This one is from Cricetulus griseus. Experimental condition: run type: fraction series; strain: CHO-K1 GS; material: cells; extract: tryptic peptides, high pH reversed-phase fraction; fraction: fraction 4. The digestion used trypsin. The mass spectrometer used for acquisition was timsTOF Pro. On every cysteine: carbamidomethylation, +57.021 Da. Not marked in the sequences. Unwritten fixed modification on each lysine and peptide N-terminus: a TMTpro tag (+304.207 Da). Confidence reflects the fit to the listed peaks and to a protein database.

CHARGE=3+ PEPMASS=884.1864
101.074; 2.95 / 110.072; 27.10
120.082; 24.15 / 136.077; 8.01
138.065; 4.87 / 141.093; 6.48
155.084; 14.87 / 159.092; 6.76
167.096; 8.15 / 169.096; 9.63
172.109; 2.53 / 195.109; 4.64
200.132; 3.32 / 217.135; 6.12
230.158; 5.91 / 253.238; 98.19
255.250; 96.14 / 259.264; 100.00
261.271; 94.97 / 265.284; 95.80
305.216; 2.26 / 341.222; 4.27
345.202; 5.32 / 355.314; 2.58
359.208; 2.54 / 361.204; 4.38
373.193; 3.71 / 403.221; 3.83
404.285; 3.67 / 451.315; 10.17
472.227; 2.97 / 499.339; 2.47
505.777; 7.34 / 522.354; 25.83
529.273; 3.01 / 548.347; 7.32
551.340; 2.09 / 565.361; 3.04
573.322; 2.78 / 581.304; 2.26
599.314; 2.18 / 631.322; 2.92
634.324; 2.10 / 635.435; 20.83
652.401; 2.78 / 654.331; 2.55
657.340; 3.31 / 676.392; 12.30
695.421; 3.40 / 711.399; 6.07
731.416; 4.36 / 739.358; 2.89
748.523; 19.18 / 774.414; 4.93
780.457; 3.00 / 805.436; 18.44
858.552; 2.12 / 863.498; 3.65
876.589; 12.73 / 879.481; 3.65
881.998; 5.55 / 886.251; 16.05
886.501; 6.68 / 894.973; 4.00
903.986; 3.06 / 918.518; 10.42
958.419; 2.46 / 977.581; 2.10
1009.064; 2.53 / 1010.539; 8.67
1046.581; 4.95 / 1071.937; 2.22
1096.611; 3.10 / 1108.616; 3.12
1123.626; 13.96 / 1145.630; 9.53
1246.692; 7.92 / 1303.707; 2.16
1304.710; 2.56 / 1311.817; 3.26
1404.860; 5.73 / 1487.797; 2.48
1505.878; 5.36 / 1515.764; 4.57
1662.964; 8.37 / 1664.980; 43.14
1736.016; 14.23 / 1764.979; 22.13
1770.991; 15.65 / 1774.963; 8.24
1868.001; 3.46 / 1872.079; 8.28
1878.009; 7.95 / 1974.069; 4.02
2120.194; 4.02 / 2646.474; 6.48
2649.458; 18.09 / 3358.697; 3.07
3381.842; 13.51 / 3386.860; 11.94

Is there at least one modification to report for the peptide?
No, none.

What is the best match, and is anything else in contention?
SVGQELQVTGPFNLQLIAK
Certainty: 99%
Also possible: none in contention

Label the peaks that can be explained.
mz,ion
522.35,y2
120.08,immonium F
635.44,y3
748.52,y4
805.44,b5
876.59,y5
676.39,b4
918.52,b6
451.32,y1
1145.63,b8
1774.96,b14
1246.69,b9
548.35,b3
1404.86,y10
1505.88,y11
1046.58,b7
1304.71,b10 13C
305.22,tag ion
1303.71,b10

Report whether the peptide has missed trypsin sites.
Count: 0.

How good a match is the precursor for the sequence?
With a calculated m/z of 884.1856, the error comes to +0.9 ppm.